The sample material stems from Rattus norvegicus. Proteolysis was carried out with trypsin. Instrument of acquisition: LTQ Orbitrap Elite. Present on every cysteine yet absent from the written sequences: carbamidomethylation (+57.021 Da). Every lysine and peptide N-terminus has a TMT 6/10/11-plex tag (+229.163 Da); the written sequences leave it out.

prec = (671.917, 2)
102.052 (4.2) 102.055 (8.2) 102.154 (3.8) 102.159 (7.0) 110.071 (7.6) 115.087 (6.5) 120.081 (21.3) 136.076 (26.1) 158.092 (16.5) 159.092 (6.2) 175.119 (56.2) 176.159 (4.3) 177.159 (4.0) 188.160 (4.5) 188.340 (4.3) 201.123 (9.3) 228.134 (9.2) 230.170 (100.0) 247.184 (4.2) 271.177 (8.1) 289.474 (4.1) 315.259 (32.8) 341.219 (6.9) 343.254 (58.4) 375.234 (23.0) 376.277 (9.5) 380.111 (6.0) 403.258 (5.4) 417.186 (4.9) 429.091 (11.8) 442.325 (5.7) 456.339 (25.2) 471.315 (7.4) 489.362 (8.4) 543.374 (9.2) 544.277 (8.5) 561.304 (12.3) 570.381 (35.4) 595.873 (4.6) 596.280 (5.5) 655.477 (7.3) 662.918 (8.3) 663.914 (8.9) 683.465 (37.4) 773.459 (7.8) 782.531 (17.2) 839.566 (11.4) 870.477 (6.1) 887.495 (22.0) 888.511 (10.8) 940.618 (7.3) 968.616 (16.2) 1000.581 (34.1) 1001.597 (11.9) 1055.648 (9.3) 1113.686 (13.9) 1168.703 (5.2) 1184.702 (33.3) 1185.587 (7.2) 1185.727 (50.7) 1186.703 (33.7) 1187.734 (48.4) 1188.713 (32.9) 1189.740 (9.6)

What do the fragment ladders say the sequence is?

The precursor's neutral mass is 1341.819 Da, given m/z 671.917 and charge 2+.

y-ion ladder, read starting at the C-terminus, from H2O plus a proton (19.018):
y1 175.119: +156.101 = R
y3 375.234: +200.115 = maybe L/I + S, or T + V; order not shown
y? 561.304: +186.070 = maybe W, or A + D, or E + G; order not shown
y? 773.459: +212.155 = maybe L/I + V; order not shown
y? 887.495: +114.036 = N
y? 1000.581: +113.086 = L/I
Step from the final y ion to the whole peptide (MH+): 342.25 = L/I with the terminal +229.16

Starting from a proton (1.007), the b series reads from the N-terminus:
b1 343.254: +342.247 = L/I with the terminal +229.16
b2 456.339: +113.085 = L/I
b3 570.381: +114.042 = N
b4 683.465: +113.084 = L/I
b5 782.531: +99.066 = V
b6 839.566: +57.035 = G

Given the precursor mass, the b ion at 839.566 and the y ion at 375.234 break bonds that are 129.03 apart: E

Combined: LLNLVGE<gap 200.115>R. These steps give only the mass of each gap. Any L could be I.

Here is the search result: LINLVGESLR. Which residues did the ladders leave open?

SL weighs 200.116, for the gap of 200.115.
The peptide's calculated mass is 1341.818 Da.

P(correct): 99%
Explained peaks: y1 at 175.12, y3 at 375.23, y5 at 561.30, y7 at 773.46, y8 at 887.50, y9 at 1000.58, b1 at 343.25, b2 at 456.34, b3 at 570.38, b4 at 683.47, b5 at 782.53, b6 at 839.57, b9 at 1168.70, y1-NH3 at 158.09, y2-NH3 at 271.18, y5-NH3 at 544.28, y8-NH3 at 870.48, a1 at 315.26, prec-H2O²⁺ at 662.92, internal SL at 201.12, internal IN at 228.13, internal INL at 341.22, imm E at 102.06, whole tag at 230.17